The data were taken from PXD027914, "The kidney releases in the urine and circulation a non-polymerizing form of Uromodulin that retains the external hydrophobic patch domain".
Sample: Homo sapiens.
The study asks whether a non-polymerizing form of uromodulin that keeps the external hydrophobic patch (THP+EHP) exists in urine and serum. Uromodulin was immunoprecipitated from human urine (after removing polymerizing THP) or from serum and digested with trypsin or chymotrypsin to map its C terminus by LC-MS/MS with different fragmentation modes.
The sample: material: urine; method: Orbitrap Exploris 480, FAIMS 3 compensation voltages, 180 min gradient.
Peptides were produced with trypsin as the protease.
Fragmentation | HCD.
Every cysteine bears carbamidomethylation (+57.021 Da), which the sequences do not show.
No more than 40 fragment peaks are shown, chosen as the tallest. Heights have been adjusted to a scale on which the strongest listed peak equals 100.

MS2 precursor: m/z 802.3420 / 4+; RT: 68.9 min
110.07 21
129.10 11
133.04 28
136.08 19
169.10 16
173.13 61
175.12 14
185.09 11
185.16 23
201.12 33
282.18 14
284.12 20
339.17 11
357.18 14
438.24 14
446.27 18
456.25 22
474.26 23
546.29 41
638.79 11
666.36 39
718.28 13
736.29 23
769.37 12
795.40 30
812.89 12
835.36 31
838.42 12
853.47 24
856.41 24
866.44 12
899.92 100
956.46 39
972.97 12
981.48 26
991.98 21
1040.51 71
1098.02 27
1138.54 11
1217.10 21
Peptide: KGN(deam)CSSTVCGQDLQSHLCM(ox)CAEGYALSR
Confidence: 85%
Chemical formula: C126H204N40O48S5
Precursor error: +1.0 ppm
Backbone bonds with an ion: 7 of 27
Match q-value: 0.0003
Protein match: Pro-epidermal growth factor (EGF, P01133)
Position in protein: 322-349
Measured neutral mass: 3205.339 Da
Order not shown by the fragments: K1-T7, C9-C20, G23-Y24, A25-S27
Identified fragments:
* 110.07 = imm(H)
* 133.04 = imm(C(cam))
* 136.08 = imm(Y)
* 169.10 = b2-NH3
* 175.12 = y1
* 284.12 = b3-NH3
* 357.18 = internal QDL
* 446.27 = y4
* 666.36 = y6
* 718.28 = b7-H2O
* 736.29 = b7
* 795.40 = y7
* 835.36 = b8
* 866.44 = y8